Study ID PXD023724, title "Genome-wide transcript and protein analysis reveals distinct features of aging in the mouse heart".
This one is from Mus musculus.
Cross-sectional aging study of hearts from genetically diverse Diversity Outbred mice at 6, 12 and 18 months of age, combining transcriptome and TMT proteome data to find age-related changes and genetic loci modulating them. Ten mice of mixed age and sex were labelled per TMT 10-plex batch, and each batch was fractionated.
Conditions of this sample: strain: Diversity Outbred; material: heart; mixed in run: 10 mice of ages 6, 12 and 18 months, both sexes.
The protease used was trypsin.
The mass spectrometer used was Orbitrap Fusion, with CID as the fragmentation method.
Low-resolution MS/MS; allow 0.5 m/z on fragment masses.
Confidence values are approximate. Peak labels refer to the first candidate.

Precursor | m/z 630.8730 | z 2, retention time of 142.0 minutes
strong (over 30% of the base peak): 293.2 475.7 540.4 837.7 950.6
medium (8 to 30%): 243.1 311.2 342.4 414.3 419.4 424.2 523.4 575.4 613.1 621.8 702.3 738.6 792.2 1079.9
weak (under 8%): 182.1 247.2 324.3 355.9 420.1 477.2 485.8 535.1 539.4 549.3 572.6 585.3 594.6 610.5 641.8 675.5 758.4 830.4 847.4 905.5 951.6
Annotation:
182.1: y1 +Y
311.2: y2 +E
424.2: y3 +L
523.4: y4 +V
847.4: y7 +PVQ
414.3: b2 +[+229.1629]-LA
610.5: b4 +PV
738.6: b5 +Q
837.7: b6 +V
950.6: b7 +L
1079.9: b8 +E
293.2: y2-H2O
830.4: y7-NH3
621.8: precursor-H2O^2+
951.6: b7 isotope
Best hit: [+229.1629]-LAPVQVLEY
Assignment confidence: firm
Other candidates: -
Modified residues: a TMT 6/10/11-plex tag on the N-terminus; Formula: C57[13C]4H98N11[15N]O16; Calculated monoisotopic mass: 1259.7328 Da; Share of listed intensity explained: 50%; Backbone bonds with an ion: 6 of 8; Protein match: Sorbin and SH3 domain-containing protein 1 (Sorbs1, Q62417); Neutral mass: 1259.731 Da; Peptide ends: one end was not made by the enzyme